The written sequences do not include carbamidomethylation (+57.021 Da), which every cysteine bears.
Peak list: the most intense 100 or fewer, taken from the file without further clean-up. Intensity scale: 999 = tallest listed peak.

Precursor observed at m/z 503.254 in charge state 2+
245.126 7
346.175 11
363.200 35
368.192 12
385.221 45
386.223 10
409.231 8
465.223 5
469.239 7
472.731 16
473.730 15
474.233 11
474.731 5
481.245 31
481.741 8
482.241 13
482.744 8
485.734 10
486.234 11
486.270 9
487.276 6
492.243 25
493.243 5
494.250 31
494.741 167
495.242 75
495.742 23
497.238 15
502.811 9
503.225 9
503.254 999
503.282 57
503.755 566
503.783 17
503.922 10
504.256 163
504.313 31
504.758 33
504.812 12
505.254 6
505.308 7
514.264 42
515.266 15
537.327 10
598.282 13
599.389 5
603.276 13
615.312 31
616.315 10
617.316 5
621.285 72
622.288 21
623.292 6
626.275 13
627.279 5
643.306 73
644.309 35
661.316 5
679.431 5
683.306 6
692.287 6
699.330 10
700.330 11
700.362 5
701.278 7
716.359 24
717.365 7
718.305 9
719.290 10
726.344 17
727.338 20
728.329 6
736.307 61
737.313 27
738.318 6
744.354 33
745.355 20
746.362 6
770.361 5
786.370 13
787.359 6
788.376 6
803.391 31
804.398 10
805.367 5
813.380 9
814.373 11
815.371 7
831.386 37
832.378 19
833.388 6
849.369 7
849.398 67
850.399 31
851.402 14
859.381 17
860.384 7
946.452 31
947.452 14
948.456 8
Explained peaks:
y2-NH3: 245.13
y3-NH3: 346.18
y3: 363.20
b3-NH3: 368.19
b3: 385.22
b3 iso1: 386.22
y4-H2O: 474.23
a4: 486.27
a4 iso1: 487.28
y4: 492.24
y4 iso1: 493.24
precursor-H2O++: 494.25
precursor-NH3++: 494.74
precursor-NH3++ iso1: 495.24
precursor-NH3++ iso2: 495.74
b4-NH3: 497.24
precursor++: 503.25
precursor++ iso1: 503.76
precursor++ iso2: 504.26
precursor++ iso3: 504.76
b4: 514.26
b4 iso1: 515.27
y5-H2O: 603.28
a5: 615.31
a5 iso1: 616.32
a5 iso2: 617.32
y5: 621.29
y5 iso1: 622.29
y5 iso2: 623.29
b5-NH3: 626.28
b5-NH3 iso1: 627.28
b5: 643.31
b5 iso1: 644.31
a6: 716.36
a6 iso1: 717.37
y6-H2O: 718.31
y6-NH3: 719.29
b6-H2O: 726.34
y6: 736.31
y6 iso1: 737.31
y6 iso2: 738.32
b6: 744.35
b6 iso1: 745.36
b6 iso2: 746.36
a7: 803.39
a7 iso1: 804.40
b7-H2O: 813.38
b7: 831.39
y7-NH3: 832.38
y7-NH3 iso1: 833.39
y7: 849.40
y7 iso1: 850.40
y7 iso2: 851.40
Interpretation: RLDEETSR, probability 99%
PTMs: none; Calculated monoisotopic mass: 1004.4887 Da; Matched intensity: 85%; Order not fixed by the main ion series: none

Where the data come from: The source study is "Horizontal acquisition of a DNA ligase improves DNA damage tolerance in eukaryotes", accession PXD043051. Organism: Adineta vaga. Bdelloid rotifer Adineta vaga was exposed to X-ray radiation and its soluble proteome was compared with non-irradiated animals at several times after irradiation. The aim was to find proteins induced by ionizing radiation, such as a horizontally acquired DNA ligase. Sample details: material: whole animal soluble protein extract. Protein cleavage by trypsin. The mass spectrometer was timsTOF Pro.